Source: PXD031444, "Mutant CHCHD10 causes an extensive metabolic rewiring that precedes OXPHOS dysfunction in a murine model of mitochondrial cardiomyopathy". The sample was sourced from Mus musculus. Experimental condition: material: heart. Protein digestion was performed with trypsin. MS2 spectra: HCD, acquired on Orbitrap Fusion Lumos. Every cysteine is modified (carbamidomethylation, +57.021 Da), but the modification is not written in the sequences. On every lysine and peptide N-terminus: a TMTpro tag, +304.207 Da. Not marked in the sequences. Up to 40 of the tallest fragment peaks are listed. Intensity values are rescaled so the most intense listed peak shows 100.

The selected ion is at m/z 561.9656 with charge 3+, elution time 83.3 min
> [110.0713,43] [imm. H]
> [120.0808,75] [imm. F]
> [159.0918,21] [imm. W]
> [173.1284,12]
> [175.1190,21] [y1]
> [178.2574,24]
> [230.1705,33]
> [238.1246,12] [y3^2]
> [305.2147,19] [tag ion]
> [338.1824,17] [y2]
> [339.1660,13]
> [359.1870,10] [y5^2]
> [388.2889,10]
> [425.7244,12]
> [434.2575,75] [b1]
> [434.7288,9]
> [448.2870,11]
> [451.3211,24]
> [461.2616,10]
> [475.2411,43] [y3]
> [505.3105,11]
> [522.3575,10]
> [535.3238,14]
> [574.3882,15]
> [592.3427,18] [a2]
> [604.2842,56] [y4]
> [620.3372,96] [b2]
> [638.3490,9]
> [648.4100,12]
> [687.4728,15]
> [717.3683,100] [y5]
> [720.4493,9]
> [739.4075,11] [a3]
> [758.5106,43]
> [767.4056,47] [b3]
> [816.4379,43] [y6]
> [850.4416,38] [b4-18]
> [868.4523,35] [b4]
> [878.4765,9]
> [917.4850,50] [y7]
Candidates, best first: {"EWFTVLEHYR": 0.99}
Modifications: only the fixed ones | Error: +0.5 ppm | Intensity explained: 73% | Organism: Mus musculus | Precursor neutral mass: 1682.875 Da